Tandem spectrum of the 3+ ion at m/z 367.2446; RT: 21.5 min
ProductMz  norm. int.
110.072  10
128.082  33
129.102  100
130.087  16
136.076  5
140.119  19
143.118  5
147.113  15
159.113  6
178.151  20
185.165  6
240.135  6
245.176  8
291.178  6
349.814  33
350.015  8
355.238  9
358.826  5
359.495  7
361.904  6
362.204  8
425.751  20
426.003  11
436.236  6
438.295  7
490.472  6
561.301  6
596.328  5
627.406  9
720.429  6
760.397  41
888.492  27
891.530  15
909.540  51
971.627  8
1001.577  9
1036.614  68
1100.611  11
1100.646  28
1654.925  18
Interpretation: KIQEKVVKK - 0.45 / KQIQLLTKK - 0.40
The evidence is split between these peptides.
Explained peaks (best match): {"y1-H2O": 129.10, "y1-NH3": 130.09, "y1": 147.11, "y8": 971.63}

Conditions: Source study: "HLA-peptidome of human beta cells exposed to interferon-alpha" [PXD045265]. Organism: Homo sapiens. Immunopeptidomics of the human ECN90 beta-cell line, resting or exposed to interferon-alpha, to see how the cytokine changes the HLA class I peptide repertoire. Only interferon-alpha-treated runs are present in this subset, with biological replicates split into odd and even HPLC fractions. Recorded for this sample: strain: ECN90 beta-cell line; material: pancreatic beta cells; treatment: interferon-alpha; fraction: even HPLC fractions pool. There was no protease digestion in this experiment. Instrument for these spectra: Q Exactive HF.